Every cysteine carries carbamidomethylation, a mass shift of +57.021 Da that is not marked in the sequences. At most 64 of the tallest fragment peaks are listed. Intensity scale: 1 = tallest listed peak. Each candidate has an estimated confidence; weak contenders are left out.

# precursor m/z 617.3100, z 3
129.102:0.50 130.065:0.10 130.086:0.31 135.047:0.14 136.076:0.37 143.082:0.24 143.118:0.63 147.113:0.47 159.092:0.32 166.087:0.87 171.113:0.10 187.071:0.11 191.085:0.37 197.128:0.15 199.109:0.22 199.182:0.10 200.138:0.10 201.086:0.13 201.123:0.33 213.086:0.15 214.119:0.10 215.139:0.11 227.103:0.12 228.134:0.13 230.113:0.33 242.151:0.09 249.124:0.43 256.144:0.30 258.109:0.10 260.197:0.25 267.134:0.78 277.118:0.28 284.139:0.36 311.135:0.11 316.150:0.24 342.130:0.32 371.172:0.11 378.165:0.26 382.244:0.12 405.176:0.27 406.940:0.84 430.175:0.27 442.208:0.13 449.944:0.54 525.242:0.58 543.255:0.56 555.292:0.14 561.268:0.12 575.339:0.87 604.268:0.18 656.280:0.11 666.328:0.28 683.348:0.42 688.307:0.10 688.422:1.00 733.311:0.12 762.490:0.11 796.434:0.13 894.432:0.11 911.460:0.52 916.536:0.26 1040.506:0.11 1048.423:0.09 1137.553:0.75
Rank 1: GLPWSATPEDIQNFFK
Certainty: very high, 99%
PTMs: none | Chemical formula: C87H124N20O25 | Theoretical neutral mass: 1848.9046 Da | Precursor error: +1.9 ppm | Matched intensity: 31% | Organism: Nematostella vectensis
Peaks accounted for: 147.113 -> y(1) +K, 555.292 -> y(4) +NFF, 683.348 -> y(5) +Q, 796.434 -> y(6) +I, 911.460 -> y(7) +D, 1040.506 -> y(8) +E, 1137.553 -> y(9) +P, 171.113 -> b(2) +GL, 129.102 -> y(1)-H2O, 130.086 -> y(1)-NH3, 666.328 -> y(5)-NH3, 894.432 -> y(7)-NH3, 143.118 -> a(2), 342.130 -> internal PED, 371.172 -> internal PWS, 442.208 -> internal PWSA, 543.255 -> internal PWSAT, 159.092 -> imm. W

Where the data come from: The sample analysed here came from Nematostella vectensis. Digestion: trypsin. Spectra were acquired on Q Exactive. Where isotope peaks gave a fragment's charge, it was converted to its singly charged m/z.